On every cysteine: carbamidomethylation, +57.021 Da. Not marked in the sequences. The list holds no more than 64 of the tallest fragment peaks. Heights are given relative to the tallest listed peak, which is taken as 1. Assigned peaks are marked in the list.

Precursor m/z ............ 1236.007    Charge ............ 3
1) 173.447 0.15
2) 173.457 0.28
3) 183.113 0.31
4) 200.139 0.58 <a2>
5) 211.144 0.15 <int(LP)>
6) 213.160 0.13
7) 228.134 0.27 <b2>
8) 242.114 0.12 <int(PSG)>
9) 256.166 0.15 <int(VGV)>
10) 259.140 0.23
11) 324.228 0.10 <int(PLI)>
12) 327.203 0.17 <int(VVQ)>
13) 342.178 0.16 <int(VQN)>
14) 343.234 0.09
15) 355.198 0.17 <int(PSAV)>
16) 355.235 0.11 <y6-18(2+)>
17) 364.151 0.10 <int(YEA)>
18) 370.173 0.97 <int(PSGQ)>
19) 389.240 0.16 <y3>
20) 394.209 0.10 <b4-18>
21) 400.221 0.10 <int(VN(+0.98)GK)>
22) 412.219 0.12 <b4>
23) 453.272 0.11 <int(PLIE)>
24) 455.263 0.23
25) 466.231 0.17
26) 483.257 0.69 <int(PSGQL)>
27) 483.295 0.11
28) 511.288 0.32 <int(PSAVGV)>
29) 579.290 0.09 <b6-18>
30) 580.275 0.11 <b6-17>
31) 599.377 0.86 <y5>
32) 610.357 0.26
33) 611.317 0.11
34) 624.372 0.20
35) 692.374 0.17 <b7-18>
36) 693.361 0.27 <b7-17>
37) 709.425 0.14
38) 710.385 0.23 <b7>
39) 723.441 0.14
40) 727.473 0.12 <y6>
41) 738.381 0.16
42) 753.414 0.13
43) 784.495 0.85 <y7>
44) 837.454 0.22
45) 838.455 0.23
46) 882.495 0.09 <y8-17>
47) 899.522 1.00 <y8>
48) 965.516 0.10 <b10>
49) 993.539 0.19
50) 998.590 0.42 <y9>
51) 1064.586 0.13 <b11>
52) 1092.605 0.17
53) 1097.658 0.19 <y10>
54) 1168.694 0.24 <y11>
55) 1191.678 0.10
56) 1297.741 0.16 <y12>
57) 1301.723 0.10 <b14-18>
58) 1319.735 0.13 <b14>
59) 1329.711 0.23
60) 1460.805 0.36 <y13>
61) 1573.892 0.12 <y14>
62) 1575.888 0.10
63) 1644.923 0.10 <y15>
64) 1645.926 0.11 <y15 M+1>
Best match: QVPSGQLPSAVGVVVQNTGTAAAIYEAVVN(+0.98)GKPLIEK (high)
PTMs: deamidation on N30; Molecular formula: C165H273N43O53; Calculated monoisotopic mass: 3704.9989 Da; Intensity explained: 72%; Backbone bonds with an ion: 18 of 36; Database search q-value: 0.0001; Observed mass: 3704.999 Da

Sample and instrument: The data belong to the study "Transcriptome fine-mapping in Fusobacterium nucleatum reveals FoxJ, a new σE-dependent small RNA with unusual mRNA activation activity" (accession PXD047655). The material is from Fusobacterium nucleatum subsp. nucleatum ATCC 23726. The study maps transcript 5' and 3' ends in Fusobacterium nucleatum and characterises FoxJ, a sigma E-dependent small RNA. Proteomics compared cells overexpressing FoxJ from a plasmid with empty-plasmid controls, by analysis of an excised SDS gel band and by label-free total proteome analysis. Experimental condition: strain: ATCC 23726; material: cells; genome: NZ_CP028109.1. Protein digestion was performed with trypsin. Mass spectrometer Orbitrap Fusion, fragmentation HCD.